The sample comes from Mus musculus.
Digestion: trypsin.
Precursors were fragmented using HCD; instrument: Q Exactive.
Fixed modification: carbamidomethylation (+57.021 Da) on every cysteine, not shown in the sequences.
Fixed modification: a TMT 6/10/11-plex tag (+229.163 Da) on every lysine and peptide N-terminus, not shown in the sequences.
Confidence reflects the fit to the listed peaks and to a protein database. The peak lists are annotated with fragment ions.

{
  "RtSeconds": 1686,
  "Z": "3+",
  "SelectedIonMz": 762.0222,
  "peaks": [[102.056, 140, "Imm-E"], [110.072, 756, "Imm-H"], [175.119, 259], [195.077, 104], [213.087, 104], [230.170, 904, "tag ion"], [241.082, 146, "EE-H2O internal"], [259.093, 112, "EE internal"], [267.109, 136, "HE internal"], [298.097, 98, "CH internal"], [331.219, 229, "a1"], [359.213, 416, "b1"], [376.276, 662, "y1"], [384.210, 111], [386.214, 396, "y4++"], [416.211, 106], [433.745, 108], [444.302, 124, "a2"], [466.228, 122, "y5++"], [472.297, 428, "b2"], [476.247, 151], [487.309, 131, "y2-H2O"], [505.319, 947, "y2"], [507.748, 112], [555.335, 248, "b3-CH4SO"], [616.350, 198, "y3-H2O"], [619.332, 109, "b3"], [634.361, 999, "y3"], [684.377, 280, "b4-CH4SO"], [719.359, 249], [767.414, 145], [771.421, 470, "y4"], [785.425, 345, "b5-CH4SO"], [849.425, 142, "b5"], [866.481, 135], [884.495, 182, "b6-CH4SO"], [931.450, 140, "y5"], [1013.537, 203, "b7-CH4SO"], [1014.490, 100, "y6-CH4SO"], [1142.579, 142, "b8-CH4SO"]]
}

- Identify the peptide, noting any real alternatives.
  ELM[Oxidation]ETVEEM[Oxidation]CHEEK
Confidence: 99%

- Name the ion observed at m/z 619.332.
  m/z 619.332 is b3: the first 3 residues (ELM), charge 1+.